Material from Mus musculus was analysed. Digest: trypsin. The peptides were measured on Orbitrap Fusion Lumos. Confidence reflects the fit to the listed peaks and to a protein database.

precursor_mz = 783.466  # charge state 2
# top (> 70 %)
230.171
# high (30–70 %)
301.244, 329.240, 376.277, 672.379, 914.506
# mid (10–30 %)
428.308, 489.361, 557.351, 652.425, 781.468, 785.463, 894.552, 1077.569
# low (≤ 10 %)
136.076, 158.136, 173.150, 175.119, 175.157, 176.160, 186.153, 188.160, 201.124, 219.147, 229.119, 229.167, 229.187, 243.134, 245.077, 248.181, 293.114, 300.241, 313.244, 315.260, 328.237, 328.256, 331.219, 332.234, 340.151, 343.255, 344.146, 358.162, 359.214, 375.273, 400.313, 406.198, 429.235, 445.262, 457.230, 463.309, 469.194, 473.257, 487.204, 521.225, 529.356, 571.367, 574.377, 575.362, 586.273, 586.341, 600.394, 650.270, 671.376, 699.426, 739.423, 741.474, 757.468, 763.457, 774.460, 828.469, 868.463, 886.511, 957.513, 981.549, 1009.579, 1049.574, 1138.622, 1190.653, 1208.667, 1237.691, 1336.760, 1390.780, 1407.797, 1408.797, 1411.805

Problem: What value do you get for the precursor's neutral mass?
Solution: Computed: 1564.917 Da. Method: (m/z − 1.00728) × 2.

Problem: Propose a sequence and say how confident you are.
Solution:
#1 [+229.1629]-VVEDIEYLK[+229.1629], near certain

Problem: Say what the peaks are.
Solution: 136.076 = Imm-Y; 201.124 = internal VE-CO; 229.119 = internal VE; 230.171 = cleaved tag; 243.134 = internal IE; 245.077 = internal ED; 293.114 = internal EY; 301.244 = a1; 329.240 = b1; 340.151 = internal EDI-H2O; 344.146 = internal VED; 358.162 = internal EDI; 376.277 = y1; 400.313 = a2; 406.198 = internal IEY; 428.308 = b2; 457.230 = internal VEDI; 487.204 = internal EDIE; 489.361 = y2; 521.225 = internal DIEY; 529.356 = a3; 557.351 = b3; 652.425 = y3; 672.379 = b4; 757.468 = a5; 763.457 = y4-H2O; 774.460 = prec-H2O²⁺; 781.468 = y4; 785.463 = b5; 886.511 = a6; 894.552 = y5; 914.506 = b6; 1009.579 = y6; 1049.574 = a7; 1077.569 = b7; 1138.622 = y7; 1190.653 = b8; 1237.691 = y8

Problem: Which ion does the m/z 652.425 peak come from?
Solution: m/z 652.425, ion y3, the last 3 residues (YLK), charge 1+.

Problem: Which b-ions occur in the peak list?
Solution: b1, b2, b3, b4, b5, b6, b7 and b8.